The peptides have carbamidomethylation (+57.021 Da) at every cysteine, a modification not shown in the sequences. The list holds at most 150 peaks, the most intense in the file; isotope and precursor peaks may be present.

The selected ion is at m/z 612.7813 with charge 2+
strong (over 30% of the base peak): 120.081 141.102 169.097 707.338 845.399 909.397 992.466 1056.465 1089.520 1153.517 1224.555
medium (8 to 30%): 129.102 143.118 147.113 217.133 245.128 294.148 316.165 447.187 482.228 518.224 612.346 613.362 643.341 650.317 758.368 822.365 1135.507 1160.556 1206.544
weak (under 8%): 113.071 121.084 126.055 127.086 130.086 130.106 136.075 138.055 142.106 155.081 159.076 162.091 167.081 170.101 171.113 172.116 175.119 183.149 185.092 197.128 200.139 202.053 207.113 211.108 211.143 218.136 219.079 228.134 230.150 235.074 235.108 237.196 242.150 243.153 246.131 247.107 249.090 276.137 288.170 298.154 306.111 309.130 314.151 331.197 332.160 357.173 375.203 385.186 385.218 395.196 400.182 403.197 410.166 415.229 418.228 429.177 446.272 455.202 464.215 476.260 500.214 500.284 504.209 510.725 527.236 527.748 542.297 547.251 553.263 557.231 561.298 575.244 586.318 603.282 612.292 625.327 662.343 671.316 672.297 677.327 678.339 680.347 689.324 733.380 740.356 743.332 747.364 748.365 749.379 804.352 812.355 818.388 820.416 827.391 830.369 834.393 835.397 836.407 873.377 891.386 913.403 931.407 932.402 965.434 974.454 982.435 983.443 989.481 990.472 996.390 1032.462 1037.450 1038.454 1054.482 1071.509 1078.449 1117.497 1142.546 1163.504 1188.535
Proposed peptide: APFSDGPASTM(ox)K
Conf.: very strong, 99%
Lower-ranked matches: none close
Molecular formula: C52H81N13O19S
Calculated monoisotopic mass: 1223.5492 Da
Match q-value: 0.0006
Protein match: Zinc finger CCCH domain-containing protein 44-like (LOC104242569, A0A1U7XVA7)
Precursor neutral mass: 1223.548 Da
Assignments:
| m/z | ion |
|---|---|
| 147.113 | y1+ |
| 294.148 | y2+ |
| 395.196 | y3+ |
| 482.228 | y4+ |
| 553.263 | y5+ |
| 650.317 | y6+ |
| 707.338 | y7+ |
| 822.365 | y8+ |
| 909.397 | y9+ |
| 455.202 | y9++ |
| 1056.465 | y10+ |
| 1153.517 | y11+ |
| 169.097 | b2+ |
| 316.165 | b3+ |
| 403.197 | b4+ |
| 518.224 | b5+ |
| 575.244 | b6+ |
| 672.297 | b7+ |
| 743.332 | b8+ |
| 830.369 | b9+ |
| 931.407 | b10+ |
| 1078.449 | b11+ |
| 129.102 | y1-H2O+ |
| 130.086 | y1-NH3+ |
| 230.150 | y2-CH4SO+ |
| 276.137 | y2-H2O+ |
| 331.197 | y3-CH4SO+ |
| 418.228 | y4-CH4SO+ |
| 464.215 | y4-H2O+ |
| 586.318 | y6-CH4SO+ |
| 643.341 | y7-CH4SO+ |
| 689.324 | y7-H2O+ |
| 758.368 | y8-CH4SO+ |
| 804.352 | y8-H2O+ |
| 845.399 | y9-CH4SO+ |
| 891.386 | y9-H2O+ |
| 992.466 | y10-CH4SO+ |
| 1038.454 | y10-H2O+ |
| 1089.520 | y11-CH4SO+ |
| 1135.507 | y11-H2O+ |
| 298.154 | b3-H2O+ |
| 385.186 | b4-H2O+ |
| 500.214 | b5-H2O+ |
| 557.231 | b6-H2O+ |
| 812.355 | b9-H2O+ |
| 913.403 | b10-H2O+ |
| 141.102 | a2+ |
| 288.170 | a3+ |
| 375.203 | a4+ |
| 547.251 | a6+ |
| 1224.555 | precursor+ |
| 127.086 | internal-GP-CO |
| 155.081 | internal-GP |
| 159.076 | internal-AS |
| 207.113 | internal-FS-CO |
| 217.133 | internal-PF-CO |
| 235.108 | internal-FS |
| 245.128 | internal-PF |
| 249.090 | internal-TM(ox) |
| 314.151 | internal-PFS-H2O |
| 332.160 | internal-PFS |
| 357.173 | internal-PAST |
| 447.187 | internal-PFSD |
| 504.209 | internal-PFSDG |
| 120.081 | imm F |
| 121.084 | imm F iso1 |
| 130.106 | y1-H2O+ iso1 |
| 142.106 | a2+ iso1 |
| 170.101 | b2+ iso1 |
| 218.136 | internal-PF-CO iso1 |
| 246.131 | internal-PF iso1 |
| 932.402 | b10+ iso1 |

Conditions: The sample material stems from Nicotiana benthamiana. Conditions of this sample: material: leaf nuclear fractions and isolated Cajal bodies; extract: fluorescence-activated sorted nuclei and particles, crosslink reversed; method: label-free, Orbitrap Exploris 480, top20 HCD; pooled peak list. The digestion used trypsin. Note that fragments of known charge are reported as if singly charged.